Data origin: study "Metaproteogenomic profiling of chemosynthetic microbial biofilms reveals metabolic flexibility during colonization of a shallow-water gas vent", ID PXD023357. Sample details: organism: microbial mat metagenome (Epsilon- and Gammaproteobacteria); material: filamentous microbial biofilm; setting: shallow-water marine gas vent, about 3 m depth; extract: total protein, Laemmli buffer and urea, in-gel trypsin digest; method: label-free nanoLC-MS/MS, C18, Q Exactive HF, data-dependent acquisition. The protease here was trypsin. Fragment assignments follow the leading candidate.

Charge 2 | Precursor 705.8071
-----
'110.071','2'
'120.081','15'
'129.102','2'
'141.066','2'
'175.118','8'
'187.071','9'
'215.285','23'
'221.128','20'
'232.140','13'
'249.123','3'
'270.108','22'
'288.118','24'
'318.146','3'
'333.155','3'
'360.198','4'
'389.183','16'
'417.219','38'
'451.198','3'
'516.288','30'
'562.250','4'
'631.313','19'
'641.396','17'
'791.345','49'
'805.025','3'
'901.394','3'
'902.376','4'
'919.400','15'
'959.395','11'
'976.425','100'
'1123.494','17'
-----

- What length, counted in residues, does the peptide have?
  Number of residues: 13.

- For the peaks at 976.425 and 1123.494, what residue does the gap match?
  The residue mass of phenylalanine (F) is 147.068, which matches the gap of 147.069.

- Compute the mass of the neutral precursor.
  Result 1409.600 Da; calc: (m/z − 1.00728) × 2.

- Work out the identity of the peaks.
  y1 +R = 175.118 | y2 +G = 232.140 | y3 +Q = 360.198 | y4 +G = 417.219 | y5 +V = 516.288 | y8 +EC[Carbamidomethyl]N = 919.400 | y9 +G = 976.425 | y10 +F = 1123.494 | y10²⁺ = 562.250 | b2 +GE = 187.071 | b3 +T = 288.118 | y8-H2O = 901.394 | y8-NH3 = 902.376 | y8-H2O²⁺ = 451.198 | y9-NH3 = 959.395 | b3-H2O = 270.108 | internal-TF-CO = 221.128 | internal-TF = 249.123 | Imm-F = 120.081

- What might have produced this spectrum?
  * GETFGEC[Carbamidomethyl]NVGQGR | 99%

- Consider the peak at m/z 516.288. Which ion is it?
  The peak at m/z 516.288 belongs to y5, i.e. the last 5 residues (VGQGR), charge 1+.

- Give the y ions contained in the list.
  y1, y2, y3, y4, y5, y8, y9 and y10.